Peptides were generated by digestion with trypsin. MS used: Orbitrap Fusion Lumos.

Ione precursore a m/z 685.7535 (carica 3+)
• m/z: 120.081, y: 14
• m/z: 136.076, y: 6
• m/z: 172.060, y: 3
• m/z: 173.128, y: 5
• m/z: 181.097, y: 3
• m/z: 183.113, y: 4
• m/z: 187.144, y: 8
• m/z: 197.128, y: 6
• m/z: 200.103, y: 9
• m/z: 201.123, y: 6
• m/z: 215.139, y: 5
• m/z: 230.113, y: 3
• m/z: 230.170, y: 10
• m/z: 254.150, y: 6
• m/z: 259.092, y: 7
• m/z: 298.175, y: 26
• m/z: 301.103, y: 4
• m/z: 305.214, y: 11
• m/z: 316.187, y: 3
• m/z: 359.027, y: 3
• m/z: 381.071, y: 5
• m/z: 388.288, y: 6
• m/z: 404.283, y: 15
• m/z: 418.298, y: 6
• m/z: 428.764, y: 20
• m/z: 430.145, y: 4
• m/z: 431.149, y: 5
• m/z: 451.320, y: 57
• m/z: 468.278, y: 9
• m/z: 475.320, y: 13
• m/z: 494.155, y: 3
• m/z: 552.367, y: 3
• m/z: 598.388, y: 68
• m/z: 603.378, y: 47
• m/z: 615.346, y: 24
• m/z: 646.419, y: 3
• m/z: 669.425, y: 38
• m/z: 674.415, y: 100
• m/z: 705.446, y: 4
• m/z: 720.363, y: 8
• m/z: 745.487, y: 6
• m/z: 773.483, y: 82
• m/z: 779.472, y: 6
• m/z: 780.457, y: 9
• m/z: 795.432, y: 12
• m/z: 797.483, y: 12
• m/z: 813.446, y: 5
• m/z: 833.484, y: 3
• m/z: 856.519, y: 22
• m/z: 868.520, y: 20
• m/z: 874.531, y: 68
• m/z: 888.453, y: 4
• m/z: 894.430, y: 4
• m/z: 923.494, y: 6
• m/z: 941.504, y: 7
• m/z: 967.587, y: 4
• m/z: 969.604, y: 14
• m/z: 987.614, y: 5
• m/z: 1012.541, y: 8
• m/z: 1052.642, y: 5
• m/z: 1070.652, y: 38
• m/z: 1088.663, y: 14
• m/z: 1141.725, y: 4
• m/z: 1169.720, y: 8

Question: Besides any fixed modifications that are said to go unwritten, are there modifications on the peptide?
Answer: Yes, record a TMTpro tag on the N-terminus and a TMTpro tag on K14.

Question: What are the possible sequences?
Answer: [TMTpro]-VAQAVTLTVAQAFK[TMTpro] (confidence 99%)

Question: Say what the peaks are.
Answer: 451.32 is y1; 598.39 is y2; 669.43 is y3; 797.48 is y4; 868.52 is y5; 967.59 is y6; 404.28 is b1; 475.32 is b2; 603.38 is b3; 674.42 is b4; 773.48 is b5; 874.53 is b6; 987.61 is b7; 1088.66 is b8; 779.47 is y4-H2O; 780.46 is y4-NH3; 856.52 is b6-H2O; 969.60 is b7-H2O; 1070.65 is b8-H2O; 1169.72 is b9-H2O; 646.42 is a4; 745.49 is a5; 173.13 is int(VT-CO); 183.11 is int(VT-H2O); 187.14 is int(TL-CO); 197.13 is int(TL-H2O); 200.10 is int(AQ); 201.12 is int(VT); 215.14 is int(TL); 298.18 is int(TLT-H2O); 316.19 is int(TLT); 120.08 is imm F; 305.21 is cleaved tag

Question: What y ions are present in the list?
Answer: y1, y2, y3, y4, y5 and y6.